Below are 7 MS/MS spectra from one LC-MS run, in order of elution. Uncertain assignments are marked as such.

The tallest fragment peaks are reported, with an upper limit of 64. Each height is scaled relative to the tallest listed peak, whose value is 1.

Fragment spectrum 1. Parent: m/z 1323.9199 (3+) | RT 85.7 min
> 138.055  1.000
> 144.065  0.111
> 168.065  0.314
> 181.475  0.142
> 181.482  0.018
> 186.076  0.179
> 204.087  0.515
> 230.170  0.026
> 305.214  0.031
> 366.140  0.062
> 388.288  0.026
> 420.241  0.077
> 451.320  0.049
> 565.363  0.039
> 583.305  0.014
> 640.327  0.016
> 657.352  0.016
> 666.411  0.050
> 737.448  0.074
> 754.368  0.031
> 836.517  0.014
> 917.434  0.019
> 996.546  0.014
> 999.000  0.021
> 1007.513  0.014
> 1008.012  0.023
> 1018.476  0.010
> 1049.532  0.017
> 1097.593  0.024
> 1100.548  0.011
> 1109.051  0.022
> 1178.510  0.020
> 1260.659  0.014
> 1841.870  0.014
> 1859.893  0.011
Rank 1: (+304.21)-DYGNYTC(+57.02)VATNK(+304.21), glycosylated (about 1956 Da of glycan, composition uncertain)
P(correct): 0.90
Peak annotations: 451.320 [y1], 565.363 [y2], 666.411 [y3], 737.448 [y4], 836.517 [y5], 996.546 [y6], 1097.593 [y7], 1260.659 [y8], 420.241 [b1], 583.305 [b2], 640.327 [b3], 754.368 [b4], 917.434 [b5], 1018.476 [b6], 1178.510 [b7], 138.055 [HexNAc fragment oxonium], 144.065 [HexNAc fragment oxonium], 168.065 [HexNAc-2H2O oxonium], 186.076 [HexNAc-H2O oxonium], 204.087 [HexNAc oxonium], 366.140 [HexHexNAc oxonium], 1007.513 [Y0^2], 1109.051 [Y1^2], 305.214 [tag ion], 1008.012 [Y0^2 13C]

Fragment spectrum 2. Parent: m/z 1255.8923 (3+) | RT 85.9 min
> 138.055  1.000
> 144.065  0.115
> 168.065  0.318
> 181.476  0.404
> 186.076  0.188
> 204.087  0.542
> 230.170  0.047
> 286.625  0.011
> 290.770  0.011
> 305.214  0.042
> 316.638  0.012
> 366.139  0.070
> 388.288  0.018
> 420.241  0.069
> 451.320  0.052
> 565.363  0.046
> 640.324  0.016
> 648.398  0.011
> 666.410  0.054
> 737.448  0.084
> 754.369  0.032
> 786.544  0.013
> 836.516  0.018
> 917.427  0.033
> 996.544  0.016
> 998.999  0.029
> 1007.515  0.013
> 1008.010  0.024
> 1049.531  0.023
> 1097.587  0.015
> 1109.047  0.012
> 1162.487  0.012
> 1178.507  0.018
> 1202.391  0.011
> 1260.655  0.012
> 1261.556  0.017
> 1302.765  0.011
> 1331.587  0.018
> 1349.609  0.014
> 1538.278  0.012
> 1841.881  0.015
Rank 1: (+304.21)-DYGNYTC(+57.02)VATNK(+304.21) plus an N-glycan near 1752 Da; its composition is open
P(correct): 0.90
Peak annotations: 451.320 [y1], 565.363 [y2], 666.410 [y3], 737.448 [y4], 836.516 [y5], 996.544 [y6], 1097.587 [y7], 1260.655 [y8], 420.241 [b1], 640.324 [b3], 754.369 [b4], 917.427 [b5], 1178.507 [b7], 648.398 [y3-18], 1331.587 [b9-17], 138.055 [HexNAc fragment oxonium], 144.065 [HexNAc fragment oxonium], 168.065 [HexNAc-2H2O oxonium], 186.076 [HexNAc-H2O oxonium], 204.087 [HexNAc oxonium], 366.139 [HexHexNAc oxonium], 1007.515 [Y0^2], 1109.047 [Y1^2], 305.214 [tag ion], 1008.010 [Y0^2 13C]

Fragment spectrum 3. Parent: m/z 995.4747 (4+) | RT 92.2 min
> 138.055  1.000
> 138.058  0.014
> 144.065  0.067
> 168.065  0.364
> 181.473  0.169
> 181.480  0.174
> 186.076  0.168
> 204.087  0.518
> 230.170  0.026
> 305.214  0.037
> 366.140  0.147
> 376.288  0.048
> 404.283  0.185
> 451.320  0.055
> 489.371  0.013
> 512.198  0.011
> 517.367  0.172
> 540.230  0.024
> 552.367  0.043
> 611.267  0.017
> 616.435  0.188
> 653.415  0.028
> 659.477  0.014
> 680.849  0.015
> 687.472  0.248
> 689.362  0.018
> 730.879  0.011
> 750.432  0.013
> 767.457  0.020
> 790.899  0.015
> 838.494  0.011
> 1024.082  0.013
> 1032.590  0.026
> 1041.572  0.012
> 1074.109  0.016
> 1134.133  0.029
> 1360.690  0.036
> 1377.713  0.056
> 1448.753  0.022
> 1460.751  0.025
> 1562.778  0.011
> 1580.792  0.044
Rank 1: (+304.21)-VLVAPPSEEANTTK(+304.21) carrying about 1915 Da of N-glycan of unsettled composition
P(correct): 0.90
Peak annotations: 451.320 [y1], 552.367 [y2], 653.415 [y3], 767.457 [y4], 838.494 [y5], 1377.713 [y10], 689.362 [y10^2], 1448.753 [y11], 404.283 [b1], 517.367 [b2], 616.435 [b3], 687.472 [b4], 750.432 [y4-17], 1360.690 [y10-17], 680.849 [y10-17^2], 376.288 [a1], 489.371 [a2], 659.477 [a4], 138.055 [HexNAc fragment oxonium], 144.065 [HexNAc fragment oxonium], 168.065 [HexNAc-2H2O oxonium], 186.076 [HexNAc-H2O oxonium], 204.087 [HexNAc oxonium], 366.140 [HexHexNAc oxonium], 512.198 [HexHexNAcFuc oxonium], 1032.590 [Y0^2], 1134.133 [Y1^2], 540.230 [internal-PPSEE], 611.267 [internal-PPSEEA], 305.214 [tag ion]

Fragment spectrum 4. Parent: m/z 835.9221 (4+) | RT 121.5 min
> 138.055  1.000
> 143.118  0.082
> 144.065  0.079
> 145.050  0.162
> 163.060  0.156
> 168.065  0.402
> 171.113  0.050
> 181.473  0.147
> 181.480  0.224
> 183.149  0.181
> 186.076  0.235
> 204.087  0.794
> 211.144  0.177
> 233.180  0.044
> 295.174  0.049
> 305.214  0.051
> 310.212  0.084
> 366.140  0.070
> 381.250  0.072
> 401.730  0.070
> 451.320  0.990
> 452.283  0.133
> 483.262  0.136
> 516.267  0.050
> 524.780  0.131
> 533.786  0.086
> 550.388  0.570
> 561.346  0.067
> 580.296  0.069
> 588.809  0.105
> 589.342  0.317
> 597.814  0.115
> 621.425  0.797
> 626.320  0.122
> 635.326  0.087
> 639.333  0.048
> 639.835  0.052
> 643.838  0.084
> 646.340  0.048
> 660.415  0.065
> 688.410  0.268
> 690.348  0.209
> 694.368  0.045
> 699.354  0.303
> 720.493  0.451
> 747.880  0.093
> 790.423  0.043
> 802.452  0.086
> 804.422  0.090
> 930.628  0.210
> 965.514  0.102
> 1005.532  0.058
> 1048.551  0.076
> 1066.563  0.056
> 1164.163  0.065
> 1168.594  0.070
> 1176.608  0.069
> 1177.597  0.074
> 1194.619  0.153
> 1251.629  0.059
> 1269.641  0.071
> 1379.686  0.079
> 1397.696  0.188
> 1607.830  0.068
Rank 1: no peptide assigned

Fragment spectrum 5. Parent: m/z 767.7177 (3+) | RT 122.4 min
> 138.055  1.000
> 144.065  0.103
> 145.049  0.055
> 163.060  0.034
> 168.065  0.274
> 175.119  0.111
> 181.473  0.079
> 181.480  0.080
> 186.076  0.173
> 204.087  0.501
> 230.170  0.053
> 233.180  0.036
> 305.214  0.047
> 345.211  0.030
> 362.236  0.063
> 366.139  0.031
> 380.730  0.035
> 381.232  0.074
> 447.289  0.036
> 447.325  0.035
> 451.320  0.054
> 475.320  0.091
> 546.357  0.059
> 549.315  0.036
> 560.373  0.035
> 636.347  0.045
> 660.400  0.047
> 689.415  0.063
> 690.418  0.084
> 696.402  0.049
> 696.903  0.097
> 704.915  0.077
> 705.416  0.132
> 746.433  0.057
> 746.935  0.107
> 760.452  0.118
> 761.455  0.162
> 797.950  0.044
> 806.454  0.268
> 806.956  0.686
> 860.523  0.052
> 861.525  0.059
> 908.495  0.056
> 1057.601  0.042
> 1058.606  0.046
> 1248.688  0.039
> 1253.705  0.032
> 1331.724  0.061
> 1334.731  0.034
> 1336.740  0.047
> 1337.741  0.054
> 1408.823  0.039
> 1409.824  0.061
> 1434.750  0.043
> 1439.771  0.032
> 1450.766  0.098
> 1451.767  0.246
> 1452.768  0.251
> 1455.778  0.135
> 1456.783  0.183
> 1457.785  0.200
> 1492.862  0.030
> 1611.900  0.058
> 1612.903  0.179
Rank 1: (+304.21)-GIAN(+892.32)LSNFIR
P(correct): 0.90
Peak annotations: 175.119 [y1], 549.315 [y4], 636.347 [y5], 362.236 [b1], 475.320 [b2], 546.357 [b3], 660.400 [b4], 860.523 [b6], 447.325 [a2], 138.055 [HexNAc fragment oxonium], 144.065 [HexNAc fragment oxonium], 168.065 [HexNAc-2H2O oxonium], 186.076 [HexNAc-H2O oxonium], 204.087 [HexNAc oxonium], 366.139 [HexHexNAc oxonium], 704.915 [Y0^2], 806.454 [Y1^2], 1408.823 [Y0], 1611.900 [Y1], 305.214 [tag ion], 705.416 [Y0^2 13C], 1409.824 [Y0 13C]

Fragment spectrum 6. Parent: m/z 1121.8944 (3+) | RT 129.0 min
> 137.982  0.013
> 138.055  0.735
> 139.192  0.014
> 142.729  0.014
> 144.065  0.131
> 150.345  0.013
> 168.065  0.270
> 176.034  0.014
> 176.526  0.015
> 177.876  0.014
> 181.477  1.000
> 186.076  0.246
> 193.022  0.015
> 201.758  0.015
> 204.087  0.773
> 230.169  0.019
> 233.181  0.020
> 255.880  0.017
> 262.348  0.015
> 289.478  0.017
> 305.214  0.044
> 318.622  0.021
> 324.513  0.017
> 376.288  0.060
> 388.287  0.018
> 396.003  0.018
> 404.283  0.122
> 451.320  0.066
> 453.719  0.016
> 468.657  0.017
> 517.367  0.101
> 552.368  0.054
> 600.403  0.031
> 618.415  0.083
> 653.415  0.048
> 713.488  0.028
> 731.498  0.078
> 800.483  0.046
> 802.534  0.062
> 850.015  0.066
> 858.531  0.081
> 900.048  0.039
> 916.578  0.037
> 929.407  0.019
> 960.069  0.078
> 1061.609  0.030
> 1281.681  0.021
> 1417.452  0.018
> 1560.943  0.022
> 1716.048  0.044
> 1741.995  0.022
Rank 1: (+304.21)-VLTLANFTTK(+304.21) plus an N-glycan near 1648 Da; its composition is open
P(correct): 0.90
Peak annotations: 451.320 [y1], 552.368 [y2], 653.415 [y3], 800.483 [y4], 404.283 [b1], 517.367 [b2], 618.415 [b3], 731.498 [b4], 802.534 [b5], 916.578 [b6], 600.403 [b3-18], 713.488 [b4-18], 376.288 [a1], 138.055 [HexNAc fragment oxonium], 144.065 [HexNAc fragment oxonium], 168.065 [HexNAc-2H2O oxonium], 186.076 [HexNAc-H2O oxonium], 204.087 [HexNAc oxonium], 858.531 [Y0^2], 960.069 [Y1^2], 1061.609 [Y2^2], 1716.048 [Y0], 305.214 [tag ion]

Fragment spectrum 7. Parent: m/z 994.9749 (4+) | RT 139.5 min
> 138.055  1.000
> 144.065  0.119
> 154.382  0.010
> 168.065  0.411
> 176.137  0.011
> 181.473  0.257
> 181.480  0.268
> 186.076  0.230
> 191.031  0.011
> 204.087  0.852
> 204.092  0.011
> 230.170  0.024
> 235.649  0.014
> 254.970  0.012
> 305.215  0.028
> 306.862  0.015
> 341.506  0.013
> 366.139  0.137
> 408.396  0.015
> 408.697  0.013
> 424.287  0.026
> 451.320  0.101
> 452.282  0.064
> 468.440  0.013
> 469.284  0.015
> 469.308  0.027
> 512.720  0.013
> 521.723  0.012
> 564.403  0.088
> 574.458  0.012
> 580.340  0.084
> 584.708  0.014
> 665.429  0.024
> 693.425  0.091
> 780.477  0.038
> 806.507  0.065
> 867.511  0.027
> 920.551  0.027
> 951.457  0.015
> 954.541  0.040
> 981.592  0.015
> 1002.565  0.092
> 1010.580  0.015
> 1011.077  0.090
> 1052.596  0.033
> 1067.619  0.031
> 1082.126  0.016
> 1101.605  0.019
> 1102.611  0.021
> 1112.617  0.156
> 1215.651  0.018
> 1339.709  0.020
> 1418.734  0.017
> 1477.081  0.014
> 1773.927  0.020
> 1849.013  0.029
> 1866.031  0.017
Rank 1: (+304.21)-FQLLNFSSSELK(+304.21) carrying about 1956 Da of N-glycan of unsettled composition
P(correct): 0.90
Peak annotations: 451.320 [y1], 564.403 [y2], 780.477 [y4], 867.511 [y5], 954.541 [y6], 1101.605 [y7], 1215.651 [y8], 452.282 [b1], 580.340 [b2], 693.425 [b3], 806.507 [b4], 920.551 [b5], 1067.619 [b6], 424.287 [a1], 665.429 [a3], 138.055 [HexNAc fragment oxonium], 144.065 [HexNAc fragment oxonium], 168.065 [HexNAc-2H2O oxonium], 186.076 [HexNAc-H2O oxonium], 204.087 [HexNAc oxonium], 366.139 [HexHexNAc oxonium], 1011.077 [Y0^2], 1112.617 [Y1^2], 305.215 [tag ion], 1102.611 [y7 13C]

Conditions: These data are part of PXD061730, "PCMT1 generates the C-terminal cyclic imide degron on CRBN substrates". The study covers Homo sapiens and Mus musculus. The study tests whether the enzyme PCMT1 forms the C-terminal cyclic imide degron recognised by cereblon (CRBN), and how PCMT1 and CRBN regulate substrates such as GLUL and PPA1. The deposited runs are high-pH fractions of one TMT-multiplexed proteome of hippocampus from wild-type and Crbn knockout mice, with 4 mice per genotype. The sample: run type: fraction series; material: hippocampus; tmt channels: wild type and Crbn knockout mice (4 each); fraction: 4. enzyme=trypsin. Instrument used: Orbitrap Eclipse. Fragmentation used: HCD.